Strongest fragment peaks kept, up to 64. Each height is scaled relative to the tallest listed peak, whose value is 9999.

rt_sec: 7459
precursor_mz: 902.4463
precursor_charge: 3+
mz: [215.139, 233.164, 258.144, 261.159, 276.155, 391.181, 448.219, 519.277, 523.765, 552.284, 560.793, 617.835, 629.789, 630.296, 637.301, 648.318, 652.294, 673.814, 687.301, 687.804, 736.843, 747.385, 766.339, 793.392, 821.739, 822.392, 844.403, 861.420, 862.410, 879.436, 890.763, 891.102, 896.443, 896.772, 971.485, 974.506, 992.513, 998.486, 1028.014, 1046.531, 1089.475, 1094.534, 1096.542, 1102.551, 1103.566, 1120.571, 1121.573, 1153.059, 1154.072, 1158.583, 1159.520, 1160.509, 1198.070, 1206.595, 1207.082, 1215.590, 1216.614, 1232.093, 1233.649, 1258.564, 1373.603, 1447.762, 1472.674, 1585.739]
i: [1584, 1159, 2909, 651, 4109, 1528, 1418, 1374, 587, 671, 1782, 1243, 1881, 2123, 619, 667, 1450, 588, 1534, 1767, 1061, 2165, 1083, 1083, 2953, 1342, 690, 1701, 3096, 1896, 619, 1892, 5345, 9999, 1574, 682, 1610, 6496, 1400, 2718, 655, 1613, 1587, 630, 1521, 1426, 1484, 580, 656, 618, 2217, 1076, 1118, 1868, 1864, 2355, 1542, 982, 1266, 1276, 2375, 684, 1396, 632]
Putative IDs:
1) ELSANHNILQIVDVC(cam)HDVEKDEK	near certain
Calculated mass: 2704.3126 Da
Precursor mass error: +1.6 ppm
Peak annotations:
m/z 896.772: p-NH3 3+
m/z 896.443: p-H2O 3+
m/z 276.155: y2
m/z 862.410: y7
m/z 821.739: y21 3+
m/z 258.144: y2-H2O
m/z 1373.603: y11
m/z 1215.590: b21 2+
m/z 1159.520: y9
m/z 747.385: y6
m/z 630.296: y10 2+ M+1
m/z 879.436: b8
m/z 629.789: y10 2+
m/z 1206.595: b21-H2O 2+
m/z 1207.082: b21-NH3 2+
m/z 560.793: b10 2+
m/z 687.804: y11 2+ M+1
m/z 861.420: b8-H2O
m/z 992.513: b9
m/z 215.139: a2
m/z 1216.614: b11-NH3
m/z 687.301: y11 2+
m/z 391.181: y3
m/z 1103.566: b10-NH3
m/z 1121.573: b10 M+1
m/z 652.294: b6
m/z 1120.571: b10
m/z 1472.674: y12
m/z 519.277: y4
m/z 1258.564: y10
m/z 1233.649: b11
m/z 766.339: b7
m/z 793.392: y13 2+
m/z 736.843: y12 2+
m/z 1232.093: y21 2+
m/z 844.403: y7-H2O
m/z 1447.762: b13
m/z 974.506: b9-H2O
m/z 552.284: b10-NH3 2+
m/z 648.318: y5
m/z 1585.739: y13
m/z 1102.551: b10-H2O
m/z 1153.059: y19 2+

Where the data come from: The origin of the sample is Homo sapiens. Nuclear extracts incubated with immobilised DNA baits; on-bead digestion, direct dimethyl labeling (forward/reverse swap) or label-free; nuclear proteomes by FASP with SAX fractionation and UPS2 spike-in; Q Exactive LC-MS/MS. Experimental condition: material: peripheral blood mononuclear cell nuclear extract; treatment: none (nuclear proteome); extract: nuclear extract, FASP digest; method: label-free, SAX fractionation; fraction: SAX pH 4. Fragmentation mode: HCD.